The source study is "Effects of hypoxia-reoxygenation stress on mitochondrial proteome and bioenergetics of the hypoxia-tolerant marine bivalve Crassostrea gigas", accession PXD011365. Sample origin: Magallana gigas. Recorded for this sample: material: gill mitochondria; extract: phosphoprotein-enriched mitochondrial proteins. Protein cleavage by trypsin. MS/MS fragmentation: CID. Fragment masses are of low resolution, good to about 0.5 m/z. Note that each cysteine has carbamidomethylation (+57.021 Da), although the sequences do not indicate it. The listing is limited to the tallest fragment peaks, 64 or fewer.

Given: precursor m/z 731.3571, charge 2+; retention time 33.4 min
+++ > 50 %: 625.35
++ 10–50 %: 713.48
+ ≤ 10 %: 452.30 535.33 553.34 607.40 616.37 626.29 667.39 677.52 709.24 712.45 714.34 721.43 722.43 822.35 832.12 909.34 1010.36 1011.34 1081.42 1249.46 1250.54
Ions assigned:
721.43,y7
822.35,y8 +T
909.34,y9 +S
1010.36,y10 +T
1081.42,y11 +A
1249.46,y13 +PA
625.35,y13++
452.30,b5
553.34,b6 +T
616.37,y13-H2O++
713.48,a8
722.43,precursor-H2O++
1011.34,y10 isotope
1250.54,y13 isotope
ID: VLPAATSTGEEDSGK [almost certain, 99%]
Modified residues: none
Molecular formula: C60H100N16O26
Theoretical neutral mass: 1460.6995 Da
Precursor mass error: +0.1 ppm
Share of listed intensity explained: 91%
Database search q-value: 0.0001
Neutral mass: 1460.700 Da
Residues whose order the peaks leave open: V1-L2, P3-A4, G9-K15